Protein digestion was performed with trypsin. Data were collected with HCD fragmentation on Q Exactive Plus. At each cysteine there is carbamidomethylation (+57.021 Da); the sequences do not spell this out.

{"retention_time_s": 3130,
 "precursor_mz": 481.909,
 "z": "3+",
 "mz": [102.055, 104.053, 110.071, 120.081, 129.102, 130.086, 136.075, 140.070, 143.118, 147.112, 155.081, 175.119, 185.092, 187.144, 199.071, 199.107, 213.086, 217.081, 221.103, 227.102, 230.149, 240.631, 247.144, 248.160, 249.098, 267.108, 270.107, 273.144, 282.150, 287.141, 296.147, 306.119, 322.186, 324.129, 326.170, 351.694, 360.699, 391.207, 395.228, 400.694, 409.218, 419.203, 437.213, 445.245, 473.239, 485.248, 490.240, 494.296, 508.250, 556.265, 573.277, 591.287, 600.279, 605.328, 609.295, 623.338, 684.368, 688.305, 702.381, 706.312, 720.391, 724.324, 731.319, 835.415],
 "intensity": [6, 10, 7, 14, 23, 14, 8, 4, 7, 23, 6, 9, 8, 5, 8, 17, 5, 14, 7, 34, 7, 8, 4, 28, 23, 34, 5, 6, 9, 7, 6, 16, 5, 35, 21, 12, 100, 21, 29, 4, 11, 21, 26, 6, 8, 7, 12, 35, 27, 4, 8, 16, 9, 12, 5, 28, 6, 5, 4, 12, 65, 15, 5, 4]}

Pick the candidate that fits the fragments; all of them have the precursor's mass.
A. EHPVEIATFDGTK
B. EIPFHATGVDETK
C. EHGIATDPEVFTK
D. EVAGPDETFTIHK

C = EHGIATDPEVFTK. Totals of matched b and y ions: 3 for A, 3 for B, 14 for C and 1 for D.

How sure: confident, 99%
Annotated peaks: 102.055 (a1) | 110.071 (immonium H) | 120.081 (immonium F) | 129.102 (y1-H2O) | 130.086 (y1-NH3) | 147.112 (y1) | 185.092 (int. DP-CO) | 199.071 (int. TD-H2O) | 199.107 (int. PE-CO) | 213.086 (int. DP) | 217.081 (int. TD) | 227.102 (int. PE) | 230.149 (y2-H2O) | 247.144 (int. VF) | 248.160 (y2) | 249.098 (b2-H2O) | 267.108 (b2) | 296.147 (b6-H2O^2) | 306.119 (b3-H2O) | 324.129 (b3) | 326.170 (int. PEV) | 351.694 (y6-H2O^2) | 360.699 (y6^2) | 395.228 (y3) | 409.218 (a4) | 419.203 (b4-H2O) | 437.213 (b4) | 473.239 (int. PEVF) | 490.240 (b5-H2O) | 494.296 (y4) | 508.250 (b5) | 591.287 (b6-H2O) | 605.328 (y5-H2O) | 609.295 (b6) | 623.338 (y5) | 702.381 (y6-H2O) | 706.312 (b7-H2O) | 720.391 (y6) | 724.324 (b7) | 835.415 (y7)